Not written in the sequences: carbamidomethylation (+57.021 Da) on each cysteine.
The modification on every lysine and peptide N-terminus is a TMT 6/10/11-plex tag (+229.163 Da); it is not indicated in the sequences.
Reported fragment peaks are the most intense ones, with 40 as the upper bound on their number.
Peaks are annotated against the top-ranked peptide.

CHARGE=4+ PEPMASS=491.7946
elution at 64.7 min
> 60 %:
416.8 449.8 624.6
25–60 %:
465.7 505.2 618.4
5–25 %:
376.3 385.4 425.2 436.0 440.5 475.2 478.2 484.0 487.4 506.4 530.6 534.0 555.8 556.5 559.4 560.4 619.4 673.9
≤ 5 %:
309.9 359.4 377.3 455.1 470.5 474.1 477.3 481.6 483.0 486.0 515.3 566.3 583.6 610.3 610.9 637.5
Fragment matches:
376.3 → y1
624.6 → y6 2+
416.8 → y6 3+
449.8 → y7 3+
618.4 → b3
477.3 → a2
505.2 → b2 or y2
Best match: M[+15.9949]QLVKRDNEK
ID confidence: 0.98
Monoisotopic mass: 1963.1493 Da; Error: -0.0 ppm; Bonds covered: 3 of 9; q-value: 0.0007; Order not shown by the fragments: M1-L3, K5-E9

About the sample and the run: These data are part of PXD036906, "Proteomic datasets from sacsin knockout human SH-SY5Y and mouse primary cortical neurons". Derived from Mus musculus. The proteins were cleaved with trypsin. For these spectra the fragmentation method was CID. Expect fragment mass errors of up to 0.5 m/z.